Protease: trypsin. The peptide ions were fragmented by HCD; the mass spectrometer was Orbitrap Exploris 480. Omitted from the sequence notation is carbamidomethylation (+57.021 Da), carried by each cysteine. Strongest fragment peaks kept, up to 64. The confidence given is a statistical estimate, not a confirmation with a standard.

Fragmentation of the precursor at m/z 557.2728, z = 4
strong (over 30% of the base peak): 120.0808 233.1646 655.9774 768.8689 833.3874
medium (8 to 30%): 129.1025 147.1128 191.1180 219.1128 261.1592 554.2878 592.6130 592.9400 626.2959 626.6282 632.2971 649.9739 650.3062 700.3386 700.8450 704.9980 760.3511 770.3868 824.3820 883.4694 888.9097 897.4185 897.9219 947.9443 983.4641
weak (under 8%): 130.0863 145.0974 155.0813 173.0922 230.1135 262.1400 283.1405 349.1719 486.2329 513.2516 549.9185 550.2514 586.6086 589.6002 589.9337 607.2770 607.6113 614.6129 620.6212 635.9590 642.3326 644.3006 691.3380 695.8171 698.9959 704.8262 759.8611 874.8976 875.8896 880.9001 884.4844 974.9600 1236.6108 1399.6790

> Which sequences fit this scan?
IFATQEHYESHIQRHSDK
Certainty: 0.99

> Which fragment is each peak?
147.11: y1, 262.14: y2, 349.17: y3, 486.23: y4, 642.33: y5, 770.39: y6, 883.47: y7, 554.29: y9(2+), 1236.61: y10, 1399.68: y11, 700.34: y11(2+), 768.87: y12(2+), 833.39: y13(2+), 897.42: y14(2+), 947.94: y15(2+), 632.30: y15(3+), 983.46: y16(2+), 655.98: y16(3+), 705.00: y17(3+), 261.16: b2, 129.10: y1-H2O, 130.09: y1-NH3, 691.34: y11-H2O(2+), 759.86: y12-H2O(2+), 760.35: y12-NH3(2+), 824.38: y13-H2O(2+), 888.91: y14-NH3(2+), 974.96: y16-NH3(2+), 233.16: a2, 145.10: internal AT-CO, 155.08: internal AT-H2O, 173.09: internal AT, 191.12: internal FA-CO, 219.11: internal FA, 230.11: internal TQ, 120.08: imm(F), 700.85: y11(2+) M+1, 897.92: y14(2+) M+1

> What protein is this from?
Zinc finger protein 268-like isoform X2 (LOC113505527, A0A7E5WV93), residues 634 to 651.

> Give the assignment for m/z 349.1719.
m/z 349.1719 corresponds to y3, i.e. the last 3 residues (SDK), charge 1+.

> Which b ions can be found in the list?
b2.

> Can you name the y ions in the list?
y1, y2, y3, y4, y5, y6, y7, y9, y10, y11, y12, y13, y14, y15, y16 and y17.